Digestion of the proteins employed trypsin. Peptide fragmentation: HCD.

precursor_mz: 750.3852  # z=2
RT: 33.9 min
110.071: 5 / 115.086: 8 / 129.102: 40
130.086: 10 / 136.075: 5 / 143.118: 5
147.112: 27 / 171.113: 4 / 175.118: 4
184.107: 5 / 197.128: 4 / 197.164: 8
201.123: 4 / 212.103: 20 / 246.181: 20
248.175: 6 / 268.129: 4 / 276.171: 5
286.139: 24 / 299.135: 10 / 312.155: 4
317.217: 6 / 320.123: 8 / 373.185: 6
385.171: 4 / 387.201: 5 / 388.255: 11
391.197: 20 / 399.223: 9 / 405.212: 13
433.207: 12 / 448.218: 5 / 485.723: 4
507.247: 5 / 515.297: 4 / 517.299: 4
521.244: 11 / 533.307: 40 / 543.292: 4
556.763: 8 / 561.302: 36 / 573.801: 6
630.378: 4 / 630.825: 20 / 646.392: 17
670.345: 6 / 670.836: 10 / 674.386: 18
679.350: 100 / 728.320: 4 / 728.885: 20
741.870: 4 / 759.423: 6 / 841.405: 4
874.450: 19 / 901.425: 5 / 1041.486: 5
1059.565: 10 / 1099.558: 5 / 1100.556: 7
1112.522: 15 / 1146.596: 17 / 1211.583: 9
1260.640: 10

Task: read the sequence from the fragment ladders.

The precursor ion at m/z 750.3852 carries charge 2+, so its neutral mass is 1498.756 Da.

y ions in order from the C-terminus, measured from water plus a proton (19.018):
y1 147.112: +128.094 = K
y2 246.181: +99.069 = V
y3 317.217: +71.036 = A
y4 388.255: +71.038 = A
y5 517.299: +129.044 = E
y6 630.378: +113.079 = L/I
y7 759.423: +129.045 = E
y8 874.450: +115.027 = D
y10 1059.565: +185.115 = a gap that could be G + K
y11 1146.596: +87.031 = S
y12 1260.640: +114.044 = N
MH+ minus the last y ion: 239.12 = a stretch that the mass alone does not identify

Reading, N- to C-terminus: {239.12}NS{185.115}DELEAAVK (unresolved stretches are given as masses). Read L as L or I.

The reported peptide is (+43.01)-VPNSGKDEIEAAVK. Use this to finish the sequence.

239.12: (+43.01)-VP, 239.127 by calculation
185.115: GK, 185.116 by calculation
Calculated mass 1498.763 Da; observed 1498.756 Da.

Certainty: near certain
Peak identities: 115.086 -> a1, 129.102 -> y1-H2O, 130.086 -> y1-NH3, 143.118 -> int(AV-CO), 147.112 -> y1, 171.113 -> int(AV), 184.107 -> int(PN-CO), 212.103 -> int(PN), 246.181 -> y2, 299.135 -> int(PNS), 317.217 -> y3, 387.201 -> int(NSGK), 388.255 -> y4, 517.299 -> y5, 556.763 -> b10(2+), 573.801 -> y11(2+), 630.378 -> y6, 630.825 -> y12(2+), 670.345 -> y13-H2O(2+), 670.836 -> y13-NH3(2+), 679.350 -> y13(2+), 741.870 -> parent-NH3(2+), 759.423 -> y7, 874.450 -> y8, 1059.565 -> y10, 1112.522 -> b10, 1146.596 -> y11, 1260.640 -> y12